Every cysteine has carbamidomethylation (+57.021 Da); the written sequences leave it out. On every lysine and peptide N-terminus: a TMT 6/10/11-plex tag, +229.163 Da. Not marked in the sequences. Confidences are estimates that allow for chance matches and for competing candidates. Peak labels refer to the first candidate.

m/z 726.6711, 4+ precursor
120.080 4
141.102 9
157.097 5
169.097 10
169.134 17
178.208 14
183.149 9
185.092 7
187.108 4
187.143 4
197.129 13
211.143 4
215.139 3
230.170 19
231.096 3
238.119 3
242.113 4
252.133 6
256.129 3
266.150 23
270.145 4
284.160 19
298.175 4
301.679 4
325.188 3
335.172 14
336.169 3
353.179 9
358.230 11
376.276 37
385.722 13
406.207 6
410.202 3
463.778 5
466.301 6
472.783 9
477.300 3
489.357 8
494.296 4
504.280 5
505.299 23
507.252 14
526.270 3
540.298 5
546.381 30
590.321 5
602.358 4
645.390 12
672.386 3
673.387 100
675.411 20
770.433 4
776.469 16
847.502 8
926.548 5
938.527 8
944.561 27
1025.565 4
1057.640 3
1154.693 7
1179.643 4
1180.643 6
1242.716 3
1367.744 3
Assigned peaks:
120.080: imm F
141.102: int. PA-CO
157.097: int. GV
169.097: int. PA
169.134: int. VP-CO
183.149: int. PL-CO
185.092: int. SP
187.108: int. VS
187.143: int. TL-CO
197.129: int. VP
211.143: int. PL
215.139: int. TL
230.170: cleaved tag
231.096: int. TE
238.119: int. PAS-H2O
252.133: int. PAT-H2O
256.129: int. PAS
266.150: int. PAP
270.145: int. PAT
284.160: int. PVS
298.175: int. SPL
353.179: int. PPAS
358.230: b(1)
376.276: y(1)
463.778: y(7)-H2O 2+
472.783: y(7) 2+
477.300: a(2)
489.357: y(2)
494.296: int. PVSPL
505.299: b(2)
546.381: y(3)
602.358: b(3)
645.390: a(4)
673.387: b(4)
675.411: y(4)
770.433: b(5)
776.469: y(5)
847.502: y(6)
926.548: y(7)-H2O
938.527: b(7)
944.561: y(7)
1025.565: b(8)
1057.640: y(8)
1154.693: y(9)
1179.643: b(10)-H2O
1180.643: b(10)-H2O iso1
1367.744: b(12)
Proposed peptide: QFPAPPASATLGVPVSPLPATEGLK
Estimated confidence: 99%
Modifications: only the fixed ones
Formula: C129[13C]8H221N29[15N]2O37
Calculated monoisotopic mass: 2902.6574 Da
Precursor error: -0.7 ppm
Matched intensity: 84%
Cleavages seen: 17 of 24
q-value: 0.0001
Source protein: Nascent polypeptide-associated complex subunit alpha, muscle-specific form (Naca, P70670)
Protein's organism: Mus musculus
Order taken from the database: P6-A7, A9-G12, V13-S16

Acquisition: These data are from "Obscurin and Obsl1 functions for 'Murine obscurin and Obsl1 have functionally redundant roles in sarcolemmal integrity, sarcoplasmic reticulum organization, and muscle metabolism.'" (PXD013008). Source species: Mus musculus. Sample details: run type: fraction series; material: tibialis anterior muscle. The digest was prepared with trypsin. The fragmentation method was HCD, and the measurements were made on LTQ Orbitrap Elite.